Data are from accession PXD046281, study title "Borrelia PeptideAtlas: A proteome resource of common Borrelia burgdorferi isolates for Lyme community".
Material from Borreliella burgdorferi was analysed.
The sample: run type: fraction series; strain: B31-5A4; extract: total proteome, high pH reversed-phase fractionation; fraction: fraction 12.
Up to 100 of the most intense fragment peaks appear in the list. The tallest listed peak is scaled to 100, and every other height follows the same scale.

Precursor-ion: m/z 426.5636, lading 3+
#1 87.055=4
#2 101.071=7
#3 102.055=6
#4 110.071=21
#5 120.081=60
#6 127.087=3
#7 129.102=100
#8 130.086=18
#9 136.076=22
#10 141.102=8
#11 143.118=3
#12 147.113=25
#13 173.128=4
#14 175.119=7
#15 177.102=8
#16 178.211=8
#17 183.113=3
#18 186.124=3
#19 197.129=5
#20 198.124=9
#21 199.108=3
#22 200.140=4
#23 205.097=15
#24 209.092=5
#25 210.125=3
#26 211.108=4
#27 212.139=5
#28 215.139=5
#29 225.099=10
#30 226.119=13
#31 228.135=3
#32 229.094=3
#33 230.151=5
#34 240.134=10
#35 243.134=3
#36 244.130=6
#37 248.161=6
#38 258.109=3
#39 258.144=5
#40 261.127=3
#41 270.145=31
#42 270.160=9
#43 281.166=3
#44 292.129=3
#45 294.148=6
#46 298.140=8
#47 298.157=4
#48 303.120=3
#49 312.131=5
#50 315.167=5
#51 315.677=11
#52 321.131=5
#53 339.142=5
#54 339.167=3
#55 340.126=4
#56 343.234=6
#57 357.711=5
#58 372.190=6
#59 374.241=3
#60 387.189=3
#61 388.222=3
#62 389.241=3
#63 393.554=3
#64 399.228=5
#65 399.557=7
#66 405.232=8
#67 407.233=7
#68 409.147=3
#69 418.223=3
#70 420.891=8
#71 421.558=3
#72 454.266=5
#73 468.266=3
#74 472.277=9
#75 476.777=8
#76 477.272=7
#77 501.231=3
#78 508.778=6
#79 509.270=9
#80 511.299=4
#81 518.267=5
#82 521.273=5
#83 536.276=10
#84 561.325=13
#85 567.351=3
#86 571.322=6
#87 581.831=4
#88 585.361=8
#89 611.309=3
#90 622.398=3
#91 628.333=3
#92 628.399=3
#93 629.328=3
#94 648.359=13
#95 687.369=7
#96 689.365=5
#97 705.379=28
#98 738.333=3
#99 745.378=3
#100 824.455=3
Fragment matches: y1 +K (147.113), y2 +M(ox) (294.148), y3 +L (407.233), y4 +E (536.276), y9²⁺ (581.831), y9³⁺ (388.222), b2 +N(deam)K (244.130), b3 +Q (372.190), b4 +E (501.231), b5 +K (629.328), b5²⁺ (315.167), y1-H2O (129.102), y1-NH3 (130.086), y2-CH4SO (230.151), y3-CH4SO (343.234), y4-CH4SO (472.277), y4-H2O (518.267), y5-CH4SO (585.361), y8-H2O²⁺ (508.778), y8-NH3²⁺ (509.270), b2-H2O (226.119), parent-CH4SO³⁺ (405.232), parent-NH3³⁺ (420.891), immonium Q (101.071), immonium E (102.055)
ID: N(deam)KQEKLELM(ox)K [0.99]
Modifications: deamidation on N1 and oxidation on M9; Molecular formula: C54H96N14O19S; Calculated monoisotopic mass: 1276.6697 Da; Error: -0.6 ppm; Share of listed intensity explained: 35%